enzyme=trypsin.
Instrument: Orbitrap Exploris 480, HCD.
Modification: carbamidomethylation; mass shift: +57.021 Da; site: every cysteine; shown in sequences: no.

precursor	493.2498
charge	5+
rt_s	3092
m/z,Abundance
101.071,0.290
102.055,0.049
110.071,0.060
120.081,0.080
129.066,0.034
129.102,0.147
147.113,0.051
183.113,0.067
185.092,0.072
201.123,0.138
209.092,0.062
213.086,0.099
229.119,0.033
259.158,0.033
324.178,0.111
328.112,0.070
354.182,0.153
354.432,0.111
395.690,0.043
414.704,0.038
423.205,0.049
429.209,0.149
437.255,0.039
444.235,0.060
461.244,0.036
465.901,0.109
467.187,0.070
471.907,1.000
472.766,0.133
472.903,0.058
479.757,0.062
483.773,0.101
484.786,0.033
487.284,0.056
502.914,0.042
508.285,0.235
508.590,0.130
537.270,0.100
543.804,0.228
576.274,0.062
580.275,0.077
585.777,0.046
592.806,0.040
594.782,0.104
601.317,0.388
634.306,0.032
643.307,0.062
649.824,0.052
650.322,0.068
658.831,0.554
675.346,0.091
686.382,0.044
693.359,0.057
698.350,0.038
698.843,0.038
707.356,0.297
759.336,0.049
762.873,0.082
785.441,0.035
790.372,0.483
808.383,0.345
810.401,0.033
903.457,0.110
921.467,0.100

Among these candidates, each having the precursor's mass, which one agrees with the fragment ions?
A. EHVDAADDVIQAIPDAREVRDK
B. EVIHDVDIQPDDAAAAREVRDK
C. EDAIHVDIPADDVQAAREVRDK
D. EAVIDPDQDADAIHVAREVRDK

Best fit: B
How many b and y ions match? 3 for A, 13 for B, 4 for C and 3 for D.

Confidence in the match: very strong
What each peak is:
- 471.907: y13^3
- 658.831: y12^2
- 790.372: b7-H2O
- 601.317: y11^2
- 808.383: b7
- 707.356: y13^2
- 101.071: imm Q
- 508.285: y9^2
- 543.804: y10^2
- 129.102: y1-H2O
- 201.123: a2
- 472.766: y8^2
- 903.457: b8-H2O
- 921.467: b8
- 213.086: int(PD)
- 675.346: b6-H2O
- 762.873: y14-NH3^2
- 185.092: int(PD-CO)
- 328.112: int(PDD)
- 467.187: int(HDVD)
- 650.322: y12-NH3^2
- 576.274: b5-H2O
- 110.071: imm H
- 693.359: b6
- 649.824: y12-H2O^2
- 147.113: y1
- 102.055: a1
- 395.690: b7-H2O^2
- 592.806: y11-NH3^2
- 698.350: y13-H2O^2
- 698.843: y13-NH3^2
- 229.119: b2
- 259.158: y4^2